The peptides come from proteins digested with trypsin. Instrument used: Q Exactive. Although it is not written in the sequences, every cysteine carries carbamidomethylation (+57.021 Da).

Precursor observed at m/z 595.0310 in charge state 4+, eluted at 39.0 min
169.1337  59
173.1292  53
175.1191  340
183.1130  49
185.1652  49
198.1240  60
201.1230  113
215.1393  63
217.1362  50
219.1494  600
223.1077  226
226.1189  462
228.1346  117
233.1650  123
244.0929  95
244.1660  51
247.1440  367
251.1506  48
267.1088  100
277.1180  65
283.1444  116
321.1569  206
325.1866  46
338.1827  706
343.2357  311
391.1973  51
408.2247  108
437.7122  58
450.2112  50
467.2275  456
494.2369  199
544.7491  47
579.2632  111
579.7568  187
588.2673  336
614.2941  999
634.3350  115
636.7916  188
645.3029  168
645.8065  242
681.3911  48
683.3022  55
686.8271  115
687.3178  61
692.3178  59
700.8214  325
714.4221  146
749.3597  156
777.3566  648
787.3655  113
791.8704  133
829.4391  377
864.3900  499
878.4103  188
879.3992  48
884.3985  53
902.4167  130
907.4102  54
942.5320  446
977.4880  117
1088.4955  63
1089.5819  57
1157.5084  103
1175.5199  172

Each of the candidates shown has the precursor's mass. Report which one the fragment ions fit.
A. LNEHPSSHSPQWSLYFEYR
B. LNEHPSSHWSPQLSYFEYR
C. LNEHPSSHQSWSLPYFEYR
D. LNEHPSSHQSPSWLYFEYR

B fits best. Matched b and y ions: 10 for A, 15 for B, 9 for C and 8 for D.

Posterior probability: 0.99
Explained peaks: {"175.1191": "y1+", "338.1827": "y2+", "467.2275": "y3+", "614.2941": "y4+", "777.3566": "y5+", "864.3900": "y6+", "228.1346": "b2+", "494.2369": "b4+", "902.4167": "b8+", "1088.4955": "b9+", "544.7491": "b9++", "1175.5199": "b10+", "588.2673": "b10++", "636.7916": "b11++", "700.8214": "b12++", "321.1569": "y2-NH3+", "884.3985": "b8-H2O+", "1157.5084": "b10-H2O+", "579.2632": "b10-H2O++", "579.7568": "b10-NH3++", "791.8704": "b14-H2O++", "173.1292": "internal LS-CO", "183.1130": "internal LS-H2O", "198.1240": "internal PQ-CO", "201.1230": "internal LS", "226.1189": "internal PQ", "244.0929": "internal NE", "267.1088": "internal EH", "277.1180": "internal FE"}